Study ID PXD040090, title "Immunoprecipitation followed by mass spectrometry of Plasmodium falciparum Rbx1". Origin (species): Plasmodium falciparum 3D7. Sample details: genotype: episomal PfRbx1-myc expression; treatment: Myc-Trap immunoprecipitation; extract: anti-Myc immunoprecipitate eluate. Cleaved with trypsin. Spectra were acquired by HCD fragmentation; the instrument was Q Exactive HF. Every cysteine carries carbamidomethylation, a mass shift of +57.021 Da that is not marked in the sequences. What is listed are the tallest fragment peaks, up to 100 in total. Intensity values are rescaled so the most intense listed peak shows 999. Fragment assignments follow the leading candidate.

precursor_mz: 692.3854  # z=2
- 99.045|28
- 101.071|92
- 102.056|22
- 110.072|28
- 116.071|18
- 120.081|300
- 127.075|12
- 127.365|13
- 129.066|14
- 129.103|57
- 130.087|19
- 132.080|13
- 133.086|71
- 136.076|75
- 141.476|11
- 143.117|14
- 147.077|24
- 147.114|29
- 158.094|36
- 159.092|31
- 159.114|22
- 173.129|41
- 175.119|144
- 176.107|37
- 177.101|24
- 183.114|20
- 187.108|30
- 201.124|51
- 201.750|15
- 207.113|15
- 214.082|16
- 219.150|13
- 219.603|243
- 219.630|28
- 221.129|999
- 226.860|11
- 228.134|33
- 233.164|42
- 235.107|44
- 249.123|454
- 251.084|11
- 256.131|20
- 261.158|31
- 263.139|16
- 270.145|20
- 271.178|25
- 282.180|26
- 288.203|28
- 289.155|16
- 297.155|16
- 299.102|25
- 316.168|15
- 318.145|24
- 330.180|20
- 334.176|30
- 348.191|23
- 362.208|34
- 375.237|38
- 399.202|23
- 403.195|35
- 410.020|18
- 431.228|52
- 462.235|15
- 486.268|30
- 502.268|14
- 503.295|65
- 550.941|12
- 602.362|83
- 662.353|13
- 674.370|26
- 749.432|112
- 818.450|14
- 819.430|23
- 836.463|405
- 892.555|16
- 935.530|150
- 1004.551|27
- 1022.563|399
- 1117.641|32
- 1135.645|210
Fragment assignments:
- 101.071: imm. Q
- 120.081: imm. F
- 158.094: y1-17
- 159.114: int SV-28
- 173.129: int LS-28
- 175.119: y1
- 183.114: int LS-18
- 187.108: int SV
- 201.124: int LS
- 207.113: int SF-28
- 221.129: a2
- 228.134: int VQ
- 233.164: int FL-28
- 235.107: int SF
- 249.123: b2
- 261.158: int FL
- 271.178: y2-17
- 288.203: y2
- 316.168: int VSF-18
- 330.180: int FLS-18
- 334.176: int VSF
- 348.191: int FLS
- 362.208: b3
- 375.237: y3
- 431.228: b4-18
- 462.235: int SFVQ
- 486.268: y4-17
- 503.295: y4
- 602.362: y5
- 749.432: y6
- 818.450: y7-18
- 819.430: y7-17
- 836.463: y7
- 935.530: y8
- 1004.551: y9-18
- 1022.563: y9
- 1117.641: y10-18
- 1135.645: y10
Matches:
1. TFLSVSFVQSLR - firm, 99%
Formula: C64H102N16O18; Calculated mass: 1382.7558 Da; Explained intensity: 78%; Protein: Rhoptry neck protein 3 (PF3D7_1252100, Q8I4R5); Location: 205-216; Species: Plasmodium falciparum; Observed mass: 1382.756 Da